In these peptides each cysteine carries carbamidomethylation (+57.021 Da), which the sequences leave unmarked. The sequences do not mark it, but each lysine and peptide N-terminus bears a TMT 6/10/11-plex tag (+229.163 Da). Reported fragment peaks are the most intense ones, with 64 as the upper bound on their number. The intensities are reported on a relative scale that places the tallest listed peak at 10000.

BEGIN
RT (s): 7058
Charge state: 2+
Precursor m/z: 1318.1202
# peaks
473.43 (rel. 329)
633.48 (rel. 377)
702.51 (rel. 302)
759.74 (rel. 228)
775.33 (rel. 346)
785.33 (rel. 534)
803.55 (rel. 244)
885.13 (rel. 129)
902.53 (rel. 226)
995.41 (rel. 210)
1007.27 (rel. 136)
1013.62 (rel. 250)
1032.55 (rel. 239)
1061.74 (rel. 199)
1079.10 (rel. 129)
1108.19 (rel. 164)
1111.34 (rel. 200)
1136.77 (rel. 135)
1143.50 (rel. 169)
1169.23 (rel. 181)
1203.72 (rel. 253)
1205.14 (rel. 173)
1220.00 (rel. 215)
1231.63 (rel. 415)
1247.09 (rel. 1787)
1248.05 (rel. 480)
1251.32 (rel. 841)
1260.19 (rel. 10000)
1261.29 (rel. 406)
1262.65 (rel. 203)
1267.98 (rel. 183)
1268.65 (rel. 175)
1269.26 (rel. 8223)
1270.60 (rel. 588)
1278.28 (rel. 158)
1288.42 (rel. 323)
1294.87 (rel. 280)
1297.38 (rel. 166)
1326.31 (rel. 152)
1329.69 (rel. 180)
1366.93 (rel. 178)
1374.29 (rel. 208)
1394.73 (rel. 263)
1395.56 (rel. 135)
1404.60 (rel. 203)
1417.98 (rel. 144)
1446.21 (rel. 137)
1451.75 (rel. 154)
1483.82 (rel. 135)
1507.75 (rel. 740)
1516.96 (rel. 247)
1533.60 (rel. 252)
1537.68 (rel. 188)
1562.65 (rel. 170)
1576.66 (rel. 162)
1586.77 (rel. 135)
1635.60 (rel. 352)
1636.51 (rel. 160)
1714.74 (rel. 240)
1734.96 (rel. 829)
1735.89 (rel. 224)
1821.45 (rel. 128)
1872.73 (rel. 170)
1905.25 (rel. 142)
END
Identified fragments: {"473.43": "y2", "633.48": "y3", "775.33": "b5", "1032.55": "b7", "1231.63": "b9", "1394.73": "b10", "1507.75": "b11", "1734.96": "b13", "702.51": "y4-H3PO4", "803.55": "y5-H3PO4", "902.53": "y6-H3PO4", "1203.72": "a9", "1269.26": "parent-H3PO4(2+)", "1395.56": "b10 isotope", "1735.89": "b13 isotope"}
Peptide call: ETEGEEQAQYLQVTS[Phospho]CPK (prob. 0.70) or ETEGEEQAQYLQVT[Phospho]SCPK (prob. 0.30)
These differ only in where the modification sits.
Organism: Mus musculus

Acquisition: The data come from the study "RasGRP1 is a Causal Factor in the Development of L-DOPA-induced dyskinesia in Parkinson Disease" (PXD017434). The specimen is from Mus musculus. Striatum lysed in RIPA, acetone precipitated, reduced/alkylated, trypsin digested, TMT labelled and pooled; phosphopeptides enriched with Fe-NTA; nanoLC on PepMap C18 (240 min gradient), Orbitrap Fusion SPS-MS3. Digestion protease: trypsin. Tandem mass spectra were obtained on Orbitrap Fusion by means of CID fragmentation. Fragment masses are of low resolution, good to about 0.5 m/z.